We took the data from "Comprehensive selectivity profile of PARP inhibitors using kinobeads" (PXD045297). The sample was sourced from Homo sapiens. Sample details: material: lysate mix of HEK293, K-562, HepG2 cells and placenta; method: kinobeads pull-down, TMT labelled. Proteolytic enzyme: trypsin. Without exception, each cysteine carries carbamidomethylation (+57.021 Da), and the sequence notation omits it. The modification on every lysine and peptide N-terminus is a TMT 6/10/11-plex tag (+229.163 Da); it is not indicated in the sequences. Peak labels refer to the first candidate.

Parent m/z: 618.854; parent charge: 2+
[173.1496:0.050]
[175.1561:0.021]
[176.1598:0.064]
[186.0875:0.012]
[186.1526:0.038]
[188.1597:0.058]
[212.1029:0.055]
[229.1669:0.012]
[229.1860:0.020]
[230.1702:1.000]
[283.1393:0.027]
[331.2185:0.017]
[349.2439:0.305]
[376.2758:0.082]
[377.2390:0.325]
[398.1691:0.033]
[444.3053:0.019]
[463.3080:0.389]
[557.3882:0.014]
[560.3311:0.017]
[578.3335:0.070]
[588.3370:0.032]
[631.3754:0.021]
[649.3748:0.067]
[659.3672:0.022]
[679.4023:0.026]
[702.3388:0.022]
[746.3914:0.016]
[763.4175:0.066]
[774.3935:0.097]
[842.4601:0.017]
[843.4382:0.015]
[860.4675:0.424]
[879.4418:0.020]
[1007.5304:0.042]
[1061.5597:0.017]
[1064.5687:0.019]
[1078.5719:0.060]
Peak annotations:
186.09  internal NA
212.10  internal PN
230.17  whole tag
283.14  internal PNA
349.24  a1
376.28  y1
377.24  b1
398.17  internal PNAD
463.31  y2
560.33  a3
578.33  y3
588.34  b3
631.38  a4
649.37  y4
659.37  b4
746.39  y5-NH3
763.42  y5
774.39  b5
842.46  y6-H2O
843.44  y6-NH3
860.47  y6
Potential peptides: {"FPNADSK": "99%"}
PTMs: only the fixed ones | Cleavages seen: 6 of 6 | Observed mass: 1235.693 Da